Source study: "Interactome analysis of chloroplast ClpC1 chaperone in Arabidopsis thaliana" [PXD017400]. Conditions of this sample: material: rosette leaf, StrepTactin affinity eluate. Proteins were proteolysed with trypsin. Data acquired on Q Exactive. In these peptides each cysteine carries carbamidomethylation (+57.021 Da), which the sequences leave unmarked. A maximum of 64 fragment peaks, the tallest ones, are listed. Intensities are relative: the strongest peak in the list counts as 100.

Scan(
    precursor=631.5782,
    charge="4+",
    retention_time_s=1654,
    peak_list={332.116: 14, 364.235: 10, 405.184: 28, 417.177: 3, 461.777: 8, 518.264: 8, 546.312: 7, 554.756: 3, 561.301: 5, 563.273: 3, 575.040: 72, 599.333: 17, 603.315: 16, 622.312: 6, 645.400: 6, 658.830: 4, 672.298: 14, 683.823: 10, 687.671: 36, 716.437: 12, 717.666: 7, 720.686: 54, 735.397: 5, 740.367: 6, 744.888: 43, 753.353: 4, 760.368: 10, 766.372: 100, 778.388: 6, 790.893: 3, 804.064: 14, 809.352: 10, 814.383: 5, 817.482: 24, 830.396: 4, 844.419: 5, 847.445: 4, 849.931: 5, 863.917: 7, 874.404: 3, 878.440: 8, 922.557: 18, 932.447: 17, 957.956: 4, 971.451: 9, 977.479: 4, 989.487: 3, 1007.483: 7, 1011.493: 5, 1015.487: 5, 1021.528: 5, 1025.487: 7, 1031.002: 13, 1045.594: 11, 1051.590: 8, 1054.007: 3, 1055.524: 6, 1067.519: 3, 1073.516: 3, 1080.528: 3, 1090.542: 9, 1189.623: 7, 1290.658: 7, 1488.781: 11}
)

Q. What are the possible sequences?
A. IIHVGERDDPTTVIEREEWTK
Est. probability: 99%
Lower-ranked matches: n/a

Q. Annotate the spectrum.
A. y(4) = 563.273; y(7) = 977.479; y(8) = 1090.542; y(9) = 1189.623; y(10) = 1290.658; y(12) = 1488.781; y(12) 2+ = 744.888; y(17) 2+ = 1031.002; y(17) 3+ = 687.671; y(18) 2+ = 1080.528; y(18) 3+ = 720.686; y(19) 3+ = 766.372; y(20) 3+ = 804.064; b(3) = 364.235; b(9) 2+ = 518.264; y(8)-NH3 = 1073.516; b(12)-H2O 2+ = 658.830; EWT internal = 417.177

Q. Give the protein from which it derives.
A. PLASTID TRANSCRIPTIONALLY ACTIVE protein 6, chloroplastic (PTAC6, Q9XI19), residues 287 to 307; it is shared, with other genes numbering 1.